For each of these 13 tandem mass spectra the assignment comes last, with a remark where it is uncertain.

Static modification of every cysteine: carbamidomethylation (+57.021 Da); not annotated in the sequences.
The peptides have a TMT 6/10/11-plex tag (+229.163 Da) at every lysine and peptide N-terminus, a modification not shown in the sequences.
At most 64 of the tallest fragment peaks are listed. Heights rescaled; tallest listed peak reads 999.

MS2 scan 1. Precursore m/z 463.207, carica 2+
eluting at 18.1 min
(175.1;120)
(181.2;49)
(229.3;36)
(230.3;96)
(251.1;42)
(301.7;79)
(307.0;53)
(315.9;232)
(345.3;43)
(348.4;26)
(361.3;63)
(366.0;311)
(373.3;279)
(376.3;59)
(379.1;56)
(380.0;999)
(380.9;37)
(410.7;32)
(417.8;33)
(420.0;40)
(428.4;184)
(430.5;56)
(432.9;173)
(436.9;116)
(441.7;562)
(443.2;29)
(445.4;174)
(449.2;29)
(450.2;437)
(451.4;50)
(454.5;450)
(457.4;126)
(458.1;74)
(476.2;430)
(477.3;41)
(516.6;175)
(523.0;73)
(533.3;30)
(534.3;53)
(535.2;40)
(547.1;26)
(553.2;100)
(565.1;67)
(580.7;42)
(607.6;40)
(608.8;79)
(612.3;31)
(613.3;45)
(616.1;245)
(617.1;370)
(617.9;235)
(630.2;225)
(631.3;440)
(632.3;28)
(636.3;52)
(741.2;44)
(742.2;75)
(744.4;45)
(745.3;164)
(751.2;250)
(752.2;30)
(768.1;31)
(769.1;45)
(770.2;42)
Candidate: unidentified

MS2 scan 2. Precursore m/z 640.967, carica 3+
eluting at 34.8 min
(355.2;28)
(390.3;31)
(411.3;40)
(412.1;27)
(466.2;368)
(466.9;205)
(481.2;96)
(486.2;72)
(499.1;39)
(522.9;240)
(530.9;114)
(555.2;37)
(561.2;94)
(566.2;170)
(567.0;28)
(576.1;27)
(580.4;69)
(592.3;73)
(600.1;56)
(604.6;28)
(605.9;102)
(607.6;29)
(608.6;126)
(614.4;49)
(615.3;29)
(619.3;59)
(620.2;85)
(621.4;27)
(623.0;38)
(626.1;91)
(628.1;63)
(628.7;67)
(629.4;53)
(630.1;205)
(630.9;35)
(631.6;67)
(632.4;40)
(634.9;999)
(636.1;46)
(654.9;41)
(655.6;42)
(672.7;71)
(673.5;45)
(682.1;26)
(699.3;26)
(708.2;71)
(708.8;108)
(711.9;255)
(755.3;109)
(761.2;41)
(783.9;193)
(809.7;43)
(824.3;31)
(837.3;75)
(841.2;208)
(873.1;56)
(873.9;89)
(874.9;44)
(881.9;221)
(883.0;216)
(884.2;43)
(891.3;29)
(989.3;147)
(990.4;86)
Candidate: unassigned

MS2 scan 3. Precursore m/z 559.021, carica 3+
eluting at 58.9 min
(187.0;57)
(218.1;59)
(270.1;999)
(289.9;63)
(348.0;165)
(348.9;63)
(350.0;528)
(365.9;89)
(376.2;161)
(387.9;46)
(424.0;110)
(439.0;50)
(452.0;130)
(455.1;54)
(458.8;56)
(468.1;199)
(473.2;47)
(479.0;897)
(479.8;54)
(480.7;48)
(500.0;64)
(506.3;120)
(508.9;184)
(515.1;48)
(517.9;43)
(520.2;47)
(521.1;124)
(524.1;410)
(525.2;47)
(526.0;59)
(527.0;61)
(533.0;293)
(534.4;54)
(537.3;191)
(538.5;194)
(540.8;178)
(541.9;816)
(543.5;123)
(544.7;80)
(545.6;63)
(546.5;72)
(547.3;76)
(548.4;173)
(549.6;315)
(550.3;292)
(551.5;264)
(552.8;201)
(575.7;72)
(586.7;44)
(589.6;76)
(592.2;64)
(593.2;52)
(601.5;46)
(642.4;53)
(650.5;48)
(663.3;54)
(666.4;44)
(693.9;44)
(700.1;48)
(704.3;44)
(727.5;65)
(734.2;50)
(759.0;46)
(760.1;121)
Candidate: no confident match

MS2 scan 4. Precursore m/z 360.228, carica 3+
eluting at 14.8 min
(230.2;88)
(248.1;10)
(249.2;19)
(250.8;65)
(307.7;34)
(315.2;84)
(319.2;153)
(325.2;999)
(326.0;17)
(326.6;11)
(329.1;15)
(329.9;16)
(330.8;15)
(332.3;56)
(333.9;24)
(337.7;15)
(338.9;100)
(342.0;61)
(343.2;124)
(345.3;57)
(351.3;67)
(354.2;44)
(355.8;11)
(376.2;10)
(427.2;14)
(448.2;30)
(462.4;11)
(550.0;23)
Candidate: unassigned

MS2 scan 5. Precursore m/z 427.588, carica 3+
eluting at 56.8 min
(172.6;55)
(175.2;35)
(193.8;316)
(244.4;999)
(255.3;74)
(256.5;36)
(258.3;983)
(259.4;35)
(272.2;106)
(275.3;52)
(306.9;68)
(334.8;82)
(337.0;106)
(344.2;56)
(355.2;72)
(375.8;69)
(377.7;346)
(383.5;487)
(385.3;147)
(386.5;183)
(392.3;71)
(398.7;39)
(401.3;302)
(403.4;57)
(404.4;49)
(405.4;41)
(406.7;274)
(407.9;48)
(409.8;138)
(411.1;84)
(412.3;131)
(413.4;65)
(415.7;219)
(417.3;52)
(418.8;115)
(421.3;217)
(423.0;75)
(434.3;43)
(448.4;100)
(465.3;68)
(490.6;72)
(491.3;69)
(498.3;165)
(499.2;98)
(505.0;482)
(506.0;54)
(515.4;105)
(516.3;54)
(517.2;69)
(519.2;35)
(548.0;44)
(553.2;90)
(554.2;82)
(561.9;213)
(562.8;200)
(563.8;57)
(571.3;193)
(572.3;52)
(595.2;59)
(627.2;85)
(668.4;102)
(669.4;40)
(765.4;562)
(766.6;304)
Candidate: none found

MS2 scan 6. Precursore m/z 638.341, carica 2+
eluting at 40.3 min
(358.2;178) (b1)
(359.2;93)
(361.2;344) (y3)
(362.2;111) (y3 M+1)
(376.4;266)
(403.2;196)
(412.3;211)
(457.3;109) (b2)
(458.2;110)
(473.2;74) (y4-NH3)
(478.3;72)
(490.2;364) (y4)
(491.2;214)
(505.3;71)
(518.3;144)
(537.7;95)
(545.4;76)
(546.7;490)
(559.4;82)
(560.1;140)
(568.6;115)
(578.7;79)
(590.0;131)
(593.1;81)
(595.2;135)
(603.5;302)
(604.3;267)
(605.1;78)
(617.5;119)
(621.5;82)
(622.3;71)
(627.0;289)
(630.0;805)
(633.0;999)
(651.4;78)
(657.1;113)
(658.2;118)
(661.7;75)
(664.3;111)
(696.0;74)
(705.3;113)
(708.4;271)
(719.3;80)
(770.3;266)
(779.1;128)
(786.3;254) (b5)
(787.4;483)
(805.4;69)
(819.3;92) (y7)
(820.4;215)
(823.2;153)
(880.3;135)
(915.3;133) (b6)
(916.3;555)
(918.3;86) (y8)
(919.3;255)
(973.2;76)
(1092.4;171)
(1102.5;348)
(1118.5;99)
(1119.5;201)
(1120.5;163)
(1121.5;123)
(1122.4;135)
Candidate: QVSIEEGER, 0.50

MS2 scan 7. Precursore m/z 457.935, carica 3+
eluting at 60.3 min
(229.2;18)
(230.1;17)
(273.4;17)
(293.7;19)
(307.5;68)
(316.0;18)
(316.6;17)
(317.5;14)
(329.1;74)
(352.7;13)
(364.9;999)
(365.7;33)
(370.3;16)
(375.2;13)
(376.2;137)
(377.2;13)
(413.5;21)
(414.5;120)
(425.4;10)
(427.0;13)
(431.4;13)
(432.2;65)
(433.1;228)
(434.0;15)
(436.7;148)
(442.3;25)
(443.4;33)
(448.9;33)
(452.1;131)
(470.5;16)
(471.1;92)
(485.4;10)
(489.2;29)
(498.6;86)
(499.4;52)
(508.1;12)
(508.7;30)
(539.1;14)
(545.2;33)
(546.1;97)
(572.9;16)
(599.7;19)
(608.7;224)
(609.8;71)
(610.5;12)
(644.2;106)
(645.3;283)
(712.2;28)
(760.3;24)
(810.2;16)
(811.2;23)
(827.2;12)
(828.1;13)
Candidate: not identified

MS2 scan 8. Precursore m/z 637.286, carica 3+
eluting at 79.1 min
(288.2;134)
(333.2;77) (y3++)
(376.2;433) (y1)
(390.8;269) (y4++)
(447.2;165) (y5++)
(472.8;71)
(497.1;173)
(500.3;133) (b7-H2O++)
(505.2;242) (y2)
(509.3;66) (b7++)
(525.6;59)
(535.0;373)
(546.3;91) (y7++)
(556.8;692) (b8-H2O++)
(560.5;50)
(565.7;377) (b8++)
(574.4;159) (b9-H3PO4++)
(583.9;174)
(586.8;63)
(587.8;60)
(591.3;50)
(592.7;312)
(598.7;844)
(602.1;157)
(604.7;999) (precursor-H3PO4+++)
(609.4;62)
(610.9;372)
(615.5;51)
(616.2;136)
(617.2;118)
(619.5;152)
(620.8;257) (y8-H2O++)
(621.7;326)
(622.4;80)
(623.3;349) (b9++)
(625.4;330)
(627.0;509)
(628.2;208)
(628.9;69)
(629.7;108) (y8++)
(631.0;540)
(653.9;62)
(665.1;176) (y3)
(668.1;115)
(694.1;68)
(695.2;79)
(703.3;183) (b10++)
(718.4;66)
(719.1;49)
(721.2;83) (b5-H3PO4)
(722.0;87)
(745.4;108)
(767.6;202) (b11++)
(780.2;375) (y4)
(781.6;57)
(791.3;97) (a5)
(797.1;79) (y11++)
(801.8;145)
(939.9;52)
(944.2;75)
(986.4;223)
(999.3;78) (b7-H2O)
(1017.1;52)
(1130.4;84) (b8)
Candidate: SAPS(ph)S(ph)PTLDCEK, 0.85; alternatively S(ph)APSS(ph)PTLDCEK, 0.05

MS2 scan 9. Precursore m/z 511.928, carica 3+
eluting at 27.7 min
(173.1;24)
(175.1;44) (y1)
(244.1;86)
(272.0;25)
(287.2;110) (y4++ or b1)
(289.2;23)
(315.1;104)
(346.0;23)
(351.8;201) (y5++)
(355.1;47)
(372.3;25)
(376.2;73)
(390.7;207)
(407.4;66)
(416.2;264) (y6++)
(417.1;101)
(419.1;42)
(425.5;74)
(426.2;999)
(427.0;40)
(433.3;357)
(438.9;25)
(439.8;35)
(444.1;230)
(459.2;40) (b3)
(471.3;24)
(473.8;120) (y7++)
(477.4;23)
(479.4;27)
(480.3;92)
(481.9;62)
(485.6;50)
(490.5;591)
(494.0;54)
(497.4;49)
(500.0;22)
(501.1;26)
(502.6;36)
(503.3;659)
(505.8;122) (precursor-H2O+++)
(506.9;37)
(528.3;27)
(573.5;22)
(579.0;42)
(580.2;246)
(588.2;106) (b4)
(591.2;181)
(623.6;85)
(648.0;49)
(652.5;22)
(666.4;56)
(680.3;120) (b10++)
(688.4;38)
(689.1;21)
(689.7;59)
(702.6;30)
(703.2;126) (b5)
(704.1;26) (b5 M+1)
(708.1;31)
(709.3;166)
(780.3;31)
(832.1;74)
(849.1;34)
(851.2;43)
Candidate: GTAEDEERLER, 0.95

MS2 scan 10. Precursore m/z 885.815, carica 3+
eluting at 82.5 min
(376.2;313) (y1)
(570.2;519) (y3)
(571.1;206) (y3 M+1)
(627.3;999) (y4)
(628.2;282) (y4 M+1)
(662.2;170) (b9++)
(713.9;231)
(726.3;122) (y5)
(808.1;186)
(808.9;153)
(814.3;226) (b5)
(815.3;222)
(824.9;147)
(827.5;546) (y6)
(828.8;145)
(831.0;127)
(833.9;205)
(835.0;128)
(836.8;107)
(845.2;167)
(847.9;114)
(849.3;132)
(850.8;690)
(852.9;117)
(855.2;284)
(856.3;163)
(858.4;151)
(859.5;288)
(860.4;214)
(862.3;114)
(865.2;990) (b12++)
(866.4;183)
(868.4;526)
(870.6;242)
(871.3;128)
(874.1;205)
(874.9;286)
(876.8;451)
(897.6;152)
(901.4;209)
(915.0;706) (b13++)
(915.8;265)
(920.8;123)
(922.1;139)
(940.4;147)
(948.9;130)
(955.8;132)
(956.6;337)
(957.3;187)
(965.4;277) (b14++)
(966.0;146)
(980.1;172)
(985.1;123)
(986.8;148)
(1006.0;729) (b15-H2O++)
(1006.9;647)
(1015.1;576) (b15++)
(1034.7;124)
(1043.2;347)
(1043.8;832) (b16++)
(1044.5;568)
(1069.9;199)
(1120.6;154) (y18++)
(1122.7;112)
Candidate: WVGLEPFQHYENVTVGPPK, 0.90

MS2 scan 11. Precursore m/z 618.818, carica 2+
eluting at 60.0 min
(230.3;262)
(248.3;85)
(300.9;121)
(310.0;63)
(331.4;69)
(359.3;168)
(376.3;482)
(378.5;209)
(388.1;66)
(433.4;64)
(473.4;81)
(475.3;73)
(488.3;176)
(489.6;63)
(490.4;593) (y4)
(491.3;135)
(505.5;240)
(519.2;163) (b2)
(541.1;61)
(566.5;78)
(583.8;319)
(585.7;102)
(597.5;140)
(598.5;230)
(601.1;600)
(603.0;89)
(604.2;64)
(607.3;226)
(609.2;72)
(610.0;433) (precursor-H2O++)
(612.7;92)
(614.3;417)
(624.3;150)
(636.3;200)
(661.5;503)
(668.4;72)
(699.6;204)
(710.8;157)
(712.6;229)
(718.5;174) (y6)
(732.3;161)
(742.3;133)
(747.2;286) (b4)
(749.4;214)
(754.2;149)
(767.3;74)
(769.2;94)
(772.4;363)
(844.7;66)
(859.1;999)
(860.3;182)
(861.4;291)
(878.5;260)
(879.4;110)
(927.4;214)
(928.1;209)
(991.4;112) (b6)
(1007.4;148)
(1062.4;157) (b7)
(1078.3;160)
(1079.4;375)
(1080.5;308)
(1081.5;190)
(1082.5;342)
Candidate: CEVELMAR, 0.70

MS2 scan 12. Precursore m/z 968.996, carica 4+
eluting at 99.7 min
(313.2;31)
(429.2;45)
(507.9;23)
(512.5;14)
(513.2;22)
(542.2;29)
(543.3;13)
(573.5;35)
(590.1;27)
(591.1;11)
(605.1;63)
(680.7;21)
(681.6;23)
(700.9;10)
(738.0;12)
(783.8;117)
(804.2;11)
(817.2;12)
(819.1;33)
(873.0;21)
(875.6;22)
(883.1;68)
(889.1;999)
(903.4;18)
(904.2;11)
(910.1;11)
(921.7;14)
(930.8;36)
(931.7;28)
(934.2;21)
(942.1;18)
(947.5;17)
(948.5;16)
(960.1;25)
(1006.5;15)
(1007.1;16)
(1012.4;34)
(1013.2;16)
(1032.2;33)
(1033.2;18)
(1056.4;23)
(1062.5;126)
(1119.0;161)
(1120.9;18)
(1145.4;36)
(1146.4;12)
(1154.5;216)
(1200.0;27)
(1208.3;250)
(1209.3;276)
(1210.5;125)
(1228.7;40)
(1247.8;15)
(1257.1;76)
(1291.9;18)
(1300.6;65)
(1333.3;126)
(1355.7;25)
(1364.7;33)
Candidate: no peptide assigned

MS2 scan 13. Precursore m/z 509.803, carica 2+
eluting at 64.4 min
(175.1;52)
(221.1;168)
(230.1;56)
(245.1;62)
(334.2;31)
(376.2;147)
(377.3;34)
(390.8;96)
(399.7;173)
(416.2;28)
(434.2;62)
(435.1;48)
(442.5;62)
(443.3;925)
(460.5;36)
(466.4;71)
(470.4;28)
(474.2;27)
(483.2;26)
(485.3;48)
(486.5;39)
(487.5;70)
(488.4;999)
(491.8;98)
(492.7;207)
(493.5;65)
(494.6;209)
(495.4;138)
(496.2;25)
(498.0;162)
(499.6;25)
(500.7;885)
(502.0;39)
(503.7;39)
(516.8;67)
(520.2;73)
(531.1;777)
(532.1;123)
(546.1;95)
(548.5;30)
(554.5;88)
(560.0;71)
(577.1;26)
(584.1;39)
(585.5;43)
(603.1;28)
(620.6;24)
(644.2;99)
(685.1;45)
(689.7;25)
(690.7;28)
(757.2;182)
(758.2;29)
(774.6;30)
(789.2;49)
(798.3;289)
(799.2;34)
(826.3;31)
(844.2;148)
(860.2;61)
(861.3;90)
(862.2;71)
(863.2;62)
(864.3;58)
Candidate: unassigned

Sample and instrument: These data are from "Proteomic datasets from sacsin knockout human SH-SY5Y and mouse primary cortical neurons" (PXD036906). The biological source of the sample is Mus musculus. Digestion was done with trypsin. The fragments were produced by CID. Fragment tolerance: 0.5 m/z.